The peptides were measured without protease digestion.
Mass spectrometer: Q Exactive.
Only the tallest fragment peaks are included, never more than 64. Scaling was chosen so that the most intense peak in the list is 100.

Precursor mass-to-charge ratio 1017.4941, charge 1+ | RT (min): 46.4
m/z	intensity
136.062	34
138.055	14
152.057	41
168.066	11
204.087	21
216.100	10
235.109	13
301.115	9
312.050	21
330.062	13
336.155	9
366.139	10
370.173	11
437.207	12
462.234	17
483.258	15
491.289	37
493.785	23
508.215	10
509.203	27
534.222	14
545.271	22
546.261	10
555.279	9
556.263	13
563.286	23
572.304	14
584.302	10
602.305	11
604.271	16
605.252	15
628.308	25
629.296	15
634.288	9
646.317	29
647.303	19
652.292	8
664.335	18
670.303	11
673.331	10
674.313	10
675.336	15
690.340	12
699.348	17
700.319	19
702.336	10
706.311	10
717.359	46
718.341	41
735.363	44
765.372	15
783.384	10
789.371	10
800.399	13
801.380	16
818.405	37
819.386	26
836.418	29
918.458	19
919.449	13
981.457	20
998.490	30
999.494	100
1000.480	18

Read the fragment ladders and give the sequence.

The precursor appears at m/z 1017.4941 with charge 1+; its neutral mass is 1016.487 Da.

y series read C-terminus first; origin at water plus a proton (19.018):
y ion 556.263: +537.245 = a stretch that the mass alone does not identify
y ion 670.303: +114.040 = N
y ion 783.384: +113.081 = L/I
The last y ion falls 234.11 short of MH+, which corresponds to a gap consistent with A + Y, or F + S, or H + P

b series, N-terminal end first, starting from the mass of a proton (1.007):
b2 235.109: +234.102 = a gap consistent with A + Y, or F + S, or H + P
b4 462.234: +227.125 = a gap consistent with A + R, or L/I + N, or Q + V
b5 563.286: +101.052 = T
b6 664.335: +101.049 = T
b7 735.363: +71.028 = A
b8 836.418: +101.055 = T
Going from the last b ion to the whole peptide (MH+ minus water): 163.07 = Y

Reading, N- to C-terminus: <gap 234.102>LNTTATY (unresolved stretches are given as masses). L is written for L/I.

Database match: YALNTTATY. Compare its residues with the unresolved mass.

Gap 234.102 -> YA (234.100)
Calculated mass 1016.481 Da; observed 1016.487 Da.

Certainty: high, 99%
Peaks accounted for:
216.100  internal NT
235.109  b2
336.155  y3-H2O
437.207  y4-H2O
462.234  b4
545.271  b5-H2O
546.261  b5-NH3
556.263  y5
563.286  b5
646.317  b6-H2O
647.303  b6-NH3
652.292  y6-H2O
664.335  b6
670.303  y6
717.359  b7-H2O
718.341  b7-NH3
735.363  b7
765.372  y7-H2O
783.384  y7
818.405  b8-H2O
819.386  b8-NH3
836.418  b8
999.494  precursor-H2O
1000.480  precursor-NH3